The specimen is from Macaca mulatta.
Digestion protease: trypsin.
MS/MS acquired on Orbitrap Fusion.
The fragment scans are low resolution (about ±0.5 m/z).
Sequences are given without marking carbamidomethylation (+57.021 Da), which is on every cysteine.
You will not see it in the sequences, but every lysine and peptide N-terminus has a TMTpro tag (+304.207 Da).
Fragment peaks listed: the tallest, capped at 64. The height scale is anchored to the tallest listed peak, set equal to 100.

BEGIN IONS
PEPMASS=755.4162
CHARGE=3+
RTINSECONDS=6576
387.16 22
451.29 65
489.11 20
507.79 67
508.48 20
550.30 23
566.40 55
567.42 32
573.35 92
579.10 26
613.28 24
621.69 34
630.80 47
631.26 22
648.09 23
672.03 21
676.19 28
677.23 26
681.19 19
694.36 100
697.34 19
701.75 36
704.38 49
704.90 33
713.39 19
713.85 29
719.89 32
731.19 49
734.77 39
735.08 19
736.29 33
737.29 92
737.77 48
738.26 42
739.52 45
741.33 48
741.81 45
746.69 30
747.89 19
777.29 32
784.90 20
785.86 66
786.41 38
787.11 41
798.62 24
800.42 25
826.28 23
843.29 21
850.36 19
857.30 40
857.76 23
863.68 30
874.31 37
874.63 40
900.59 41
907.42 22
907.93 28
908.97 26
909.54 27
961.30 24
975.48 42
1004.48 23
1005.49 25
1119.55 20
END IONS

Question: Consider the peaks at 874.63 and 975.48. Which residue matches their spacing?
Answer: A gap of 100.85 fits threonine (T), residue mass 101.05.

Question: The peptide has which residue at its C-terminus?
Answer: Lysine, K.

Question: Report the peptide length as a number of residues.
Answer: It has 14 residues.

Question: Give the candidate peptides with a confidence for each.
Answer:
1) DVELLTGLDFYQDK | 0.99

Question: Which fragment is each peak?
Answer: 451.29 -> y1; 566.40 -> y2; 694.36 -> y3; 857.30 -> y4; 1004.48 -> y5; 1119.55 -> y6; 874.63 -> b5; 975.48 -> b6; 573.35 -> b8(2+); 630.80 -> b9(2+); 704.38 -> b10(2+); 785.86 -> b11(2+); 850.36 -> b12(2+); 907.93 -> b13(2+)